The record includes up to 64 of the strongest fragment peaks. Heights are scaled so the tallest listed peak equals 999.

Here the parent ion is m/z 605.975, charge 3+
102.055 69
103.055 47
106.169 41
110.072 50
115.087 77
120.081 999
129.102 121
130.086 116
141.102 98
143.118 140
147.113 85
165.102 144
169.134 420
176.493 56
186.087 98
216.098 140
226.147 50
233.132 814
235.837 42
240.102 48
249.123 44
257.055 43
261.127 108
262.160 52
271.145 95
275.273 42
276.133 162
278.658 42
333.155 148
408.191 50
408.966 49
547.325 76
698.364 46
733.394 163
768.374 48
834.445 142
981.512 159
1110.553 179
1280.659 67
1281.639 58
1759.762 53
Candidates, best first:
- M(+15.99)IFQGIEFTGERPFK (99%)
Mods: oxidation on M1
Formula: C84H126N20O23S
Theoretical neutral mass: 1814.9025 Da
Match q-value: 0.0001
Protein's organism: Bacillus subtilis
Annotated peaks:
102.055 69 imm. E
103.055 47 ?
106.169 41 ?
110.072 50 ?
115.087 77 ?
120.081 999 imm. F
129.102 121 y1-18
130.086 116 y1-17
141.102 98 ?
143.118 140 ?
147.113 85 y1
165.102 144 ?
169.134 420 ?
176.493 56 ?
186.087 98 internal QG
216.098 140 ?
226.147 50 ?
233.132 814 a2
235.837 42 ?
240.102 48 ?
249.123 44 internal FT
257.055 43 ?
261.127 108 b2
262.160 52 ?
271.145 95 ?
275.273 42 ?
276.133 162 internal FQ
278.658 42 ?
333.155 148 internal FQG
408.191 50 b3
408.966 49 ?
547.325 76 y4
698.364 46 ?
733.394 163 y6
768.374 48 ?
834.445 142 y7
981.512 159 y8
1110.553 179 y9
1280.659 67 y11
1281.639 58 ?
1759.762 53 ?

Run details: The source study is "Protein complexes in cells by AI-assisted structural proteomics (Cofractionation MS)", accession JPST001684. In terms of species, the sample is from Bacillus subtilis subsp. subtilis str. 168. Sample conditions: strain: 168. Proteins were cut into peptides with trypsin. The peptides were measured on Q Exactive.